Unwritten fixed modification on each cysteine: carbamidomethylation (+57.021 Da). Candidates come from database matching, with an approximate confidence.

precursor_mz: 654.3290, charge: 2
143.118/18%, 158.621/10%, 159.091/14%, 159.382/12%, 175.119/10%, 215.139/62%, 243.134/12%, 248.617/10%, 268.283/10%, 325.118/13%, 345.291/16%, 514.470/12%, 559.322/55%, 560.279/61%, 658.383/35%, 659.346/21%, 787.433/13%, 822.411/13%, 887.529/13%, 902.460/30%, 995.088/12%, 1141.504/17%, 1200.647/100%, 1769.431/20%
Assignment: ELYDEVAEALR
Estimated confidence: 99%
Calculated monoisotopic mass: 1306.6405 Da; Precursor error: +2.3 ppm; Matched intensity: 31%; Cleavages seen: 5 of 10; Taxon: Caenorhabditis elegans
What each peak is: y1 (175.119), a2 (215.139), b2 (243.134), y5 (559.322), y7 (787.433), y8 (902.460)

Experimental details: This sample is of Caenorhabditis elegans origin. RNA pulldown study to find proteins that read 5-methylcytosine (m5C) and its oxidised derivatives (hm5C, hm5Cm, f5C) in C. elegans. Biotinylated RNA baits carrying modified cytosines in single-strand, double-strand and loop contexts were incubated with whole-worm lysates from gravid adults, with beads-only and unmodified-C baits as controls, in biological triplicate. Sample conditions: material: whole worm lysate, RNA bait pulldown; time: gravid adult; medium: NGM plates with E. coli HB101. Peptides were generated by digestion with trypsin. Note that the instrument was Q Exactive. The peak lists were processed by MaxQuant, which moves fragments of known charge to their 1+ m/z.